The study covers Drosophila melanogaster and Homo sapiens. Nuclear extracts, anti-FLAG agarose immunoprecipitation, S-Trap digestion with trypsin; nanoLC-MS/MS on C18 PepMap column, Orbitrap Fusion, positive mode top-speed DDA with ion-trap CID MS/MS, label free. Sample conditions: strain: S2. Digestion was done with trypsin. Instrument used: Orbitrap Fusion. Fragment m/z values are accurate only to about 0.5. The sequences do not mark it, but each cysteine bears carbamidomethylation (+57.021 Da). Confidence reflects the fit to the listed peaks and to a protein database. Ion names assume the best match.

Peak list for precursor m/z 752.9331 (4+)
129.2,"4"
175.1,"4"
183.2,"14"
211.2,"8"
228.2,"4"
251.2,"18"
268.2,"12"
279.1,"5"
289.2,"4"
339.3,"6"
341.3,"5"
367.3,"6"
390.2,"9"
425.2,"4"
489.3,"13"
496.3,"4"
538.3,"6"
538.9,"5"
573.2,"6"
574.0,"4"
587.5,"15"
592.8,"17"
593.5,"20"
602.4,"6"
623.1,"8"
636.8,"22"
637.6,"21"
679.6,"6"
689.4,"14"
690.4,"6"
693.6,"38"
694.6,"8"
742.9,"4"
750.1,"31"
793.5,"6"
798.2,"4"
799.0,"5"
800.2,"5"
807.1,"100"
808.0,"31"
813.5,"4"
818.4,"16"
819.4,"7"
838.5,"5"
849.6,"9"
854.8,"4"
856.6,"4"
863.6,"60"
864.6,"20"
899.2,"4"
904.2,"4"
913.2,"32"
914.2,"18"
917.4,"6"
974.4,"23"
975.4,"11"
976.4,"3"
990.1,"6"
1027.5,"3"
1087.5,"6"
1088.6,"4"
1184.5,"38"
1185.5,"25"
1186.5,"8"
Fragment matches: y(1) at 175.1, y(2) at 289.2, y(3) at 390.2, y(4) at 489.3, y(5) at 602.4, y(6) at 689.4, y(7) at 818.4, y(8) at 917.4, y(9) at 974.4, y(10) at 1087.5, y(11) at 1184.5, y(11)^2 at 592.8, b(10)^2 at 587.5, b(11)^2 at 636.8, b(12)^2 at 693.6, b(13)^2 at 750.1, b(14)^2 at 807.1, b(15)^2 at 863.6, b(16)^2 at 913.2, y(6) 13C at 690.4, y(7) 13C at 819.4, y(9) 13C at 975.4, y(10) 13C at 1088.6, y(11) 13C at 1185.5
Candidates:
  KGLVIDHCHLVILNIVPLGVESLVTNR (firm)
Modifications: only the fixed ones
Molecular formula: C135H230N38O37S
Precursor error: +0.9 ppm
Intensity explained: 61%
Source protein: Protein asunder (Asun, Q9VEX5)
Precursor neutral mass: 3007.703 Da
Residues the ladder does not order: K1-L10